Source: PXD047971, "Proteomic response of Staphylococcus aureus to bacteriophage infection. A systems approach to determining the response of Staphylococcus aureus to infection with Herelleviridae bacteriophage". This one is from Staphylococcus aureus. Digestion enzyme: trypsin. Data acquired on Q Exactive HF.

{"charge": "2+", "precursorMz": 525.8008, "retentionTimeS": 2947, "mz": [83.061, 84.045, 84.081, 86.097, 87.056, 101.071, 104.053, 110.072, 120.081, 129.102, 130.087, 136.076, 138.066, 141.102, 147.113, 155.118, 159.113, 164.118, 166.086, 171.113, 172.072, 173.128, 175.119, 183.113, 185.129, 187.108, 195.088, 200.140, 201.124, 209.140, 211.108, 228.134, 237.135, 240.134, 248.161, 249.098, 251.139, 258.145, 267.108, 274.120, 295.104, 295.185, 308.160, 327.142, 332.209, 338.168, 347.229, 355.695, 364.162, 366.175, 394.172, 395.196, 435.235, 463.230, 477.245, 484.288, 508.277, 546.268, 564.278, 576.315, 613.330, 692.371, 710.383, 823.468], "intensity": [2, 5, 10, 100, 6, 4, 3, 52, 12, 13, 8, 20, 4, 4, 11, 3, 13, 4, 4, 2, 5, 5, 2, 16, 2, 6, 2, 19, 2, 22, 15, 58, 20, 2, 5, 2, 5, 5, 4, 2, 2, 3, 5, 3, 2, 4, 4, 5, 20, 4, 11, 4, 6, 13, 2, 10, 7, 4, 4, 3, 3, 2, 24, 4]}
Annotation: y1 (147.11), y2 (248.16), y3 (347.23), y4 (484.29), y5 (613.33), y6 (710.38), y6 2+ (355.70), y7 (823.47), b2 (228.13), y1-H2O (129.10), y1-NH3 (130.09), y6-H2O (692.37), b2-NH3 (211.11), a2 (200.14), int VT-CO (173.13), int VT-H2O (183.11), int VT (201.12), int HV-CO (209.14), int HV (237.14), int EH-H2O (249.10), int EH (267.11), int PEH (364.16), int EHV (366.18), int PEHV (463.23), int LPEH (477.25), int PEHVT (564.28), imm E-H2O (84.05), imm K-NH3 (84.08), imm L/I (86.10), imm N (87.06), imm H (110.07)
Sequence: INLPEHVTK (99%)
Elemental formula: C47H79N13O14; Calculated mass: 1049.5869 Da; Intensity explained: 74%; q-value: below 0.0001; Order not fixed by the main ion series: I1-N2